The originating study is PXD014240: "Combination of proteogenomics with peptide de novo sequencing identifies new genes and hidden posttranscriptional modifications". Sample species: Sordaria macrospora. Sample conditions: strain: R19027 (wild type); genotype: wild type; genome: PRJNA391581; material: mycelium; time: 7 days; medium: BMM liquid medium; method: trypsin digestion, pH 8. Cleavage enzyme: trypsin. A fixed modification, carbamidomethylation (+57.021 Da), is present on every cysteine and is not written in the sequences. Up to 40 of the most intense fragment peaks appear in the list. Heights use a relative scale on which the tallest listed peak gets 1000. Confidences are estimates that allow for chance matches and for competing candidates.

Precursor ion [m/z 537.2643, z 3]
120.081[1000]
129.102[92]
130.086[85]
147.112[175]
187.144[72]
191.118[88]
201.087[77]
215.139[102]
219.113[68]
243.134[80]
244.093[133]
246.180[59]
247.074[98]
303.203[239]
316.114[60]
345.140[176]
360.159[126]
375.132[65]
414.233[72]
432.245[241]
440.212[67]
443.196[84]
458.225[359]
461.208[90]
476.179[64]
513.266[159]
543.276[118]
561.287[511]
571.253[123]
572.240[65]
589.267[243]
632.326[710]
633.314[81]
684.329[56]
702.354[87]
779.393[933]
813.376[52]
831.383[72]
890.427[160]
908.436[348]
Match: LTQDMLEFAEEGVK
Confidence: almost certain
Chemical formula: C70H112N16O25S
Share of listed intensity explained: 93%
Cleavages seen: 11 of 13
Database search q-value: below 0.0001
Taxon: Sordaria macrospora
Stretches of unproven order: L1-T2, Q3-D4
Assigned peaks: 120.081 is imm(F) | 129.102 is y1-18 | 130.086 is y1-17 | 147.112 is y1 | 187.144 is a2 | 191.118 is int FA-28 | 201.087 is int AE | 215.139 is b2 | 219.113 is int FA | 243.134 is int LE | 244.093 is int QD | 246.180 is y2 | 247.074 is int DM | 303.203 is y3 | 316.114 is int EEG | 345.140 is int TQD | 360.159 is int DML | 375.132 is int QDM | 414.233 is y4-18 | 432.245 is y4 | 440.212 is b4-18 | 458.225 is b4 | 476.179 is int TQDM | 543.276 is y5-18 | 561.287 is y5 | 571.253 is b5-18 | 572.240 is b5-17 | 589.267 is b5 | 632.326 is y6 | 702.354 is b6 | 779.393 is y7 | 813.376 is b7-18 | 890.427 is y8-18 | 908.436 is y8